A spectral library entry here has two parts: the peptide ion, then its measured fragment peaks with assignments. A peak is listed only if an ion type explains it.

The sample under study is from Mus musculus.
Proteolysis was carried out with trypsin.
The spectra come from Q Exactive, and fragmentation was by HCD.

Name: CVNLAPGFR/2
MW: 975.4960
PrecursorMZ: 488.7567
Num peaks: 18
120.080 36 Imm-F
155.081 9 int(PG)
158.091 13 y1-NH3
175.089 63 a2
175.118 55 y1
200.138 26 int(NL-CO)
203.084 29 b2
228.133 15 int(NL)
299.170 11 int(NLA)
317.126 47 b3
339.201 8 int(LAPG)
430.213 8 b4
459.232 21 y4-NH3
476.259 100 y4
530.271 7 y5-NH3
547.295 65 y5
660.380 25 y6
774.425 38 y7
Posterior probability: 99%